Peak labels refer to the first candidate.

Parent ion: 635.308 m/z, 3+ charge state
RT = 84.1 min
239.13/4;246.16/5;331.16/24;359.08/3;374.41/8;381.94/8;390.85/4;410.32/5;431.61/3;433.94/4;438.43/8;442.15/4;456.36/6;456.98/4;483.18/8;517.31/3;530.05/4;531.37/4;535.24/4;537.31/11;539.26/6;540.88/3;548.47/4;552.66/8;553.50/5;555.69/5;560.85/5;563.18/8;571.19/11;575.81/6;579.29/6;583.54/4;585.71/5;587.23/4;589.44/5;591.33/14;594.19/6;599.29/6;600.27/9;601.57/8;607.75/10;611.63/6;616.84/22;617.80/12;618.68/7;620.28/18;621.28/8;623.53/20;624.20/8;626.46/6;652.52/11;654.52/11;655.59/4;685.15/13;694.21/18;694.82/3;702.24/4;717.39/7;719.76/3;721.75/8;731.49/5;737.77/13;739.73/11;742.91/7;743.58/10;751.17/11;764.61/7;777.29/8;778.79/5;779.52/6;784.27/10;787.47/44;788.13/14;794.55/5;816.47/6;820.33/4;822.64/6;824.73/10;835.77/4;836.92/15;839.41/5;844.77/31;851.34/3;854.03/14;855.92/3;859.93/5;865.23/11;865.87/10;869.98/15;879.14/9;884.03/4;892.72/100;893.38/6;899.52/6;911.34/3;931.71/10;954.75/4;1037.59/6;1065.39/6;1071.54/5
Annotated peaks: y2 +VK (246.16) | y3 +K (374.41) | y4 +Y (537.31) | y5 +D (652.52) | y14^2+ (787.47) | y15^2+ +V (836.92) | y16^2+ +G (865.87) | b3 +C[+71.0371]GV (331.16) | b5 +GE (517.31) | b7 +IT (731.49)
Peptide call: C[+71.0371]GVGEITAFDTSDYKVK
How sure: 99%
Formula: C83H130N20O29S | Explained intensity: 15% | From protein: 3-oxoacyl-[acyl-carrier-protein] synthase 2 (fabF, A0A4P9C408) | Location: 31-47 | Taxon: Eubacterium maltosivorans | Observed mass: 1902.902 Da | Order not shown by the fragments: G4-E5, I6-T7, A8-S12, V16-K17

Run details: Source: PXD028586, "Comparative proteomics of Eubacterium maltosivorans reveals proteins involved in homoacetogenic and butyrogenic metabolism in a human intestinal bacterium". Derived from Eubacterium maltosivorans. Digestion was done with trypsin. Instrument = LTQ Orbitrap; fragmentation = CID. MS2 resolution: low (0.5 m/z tolerance).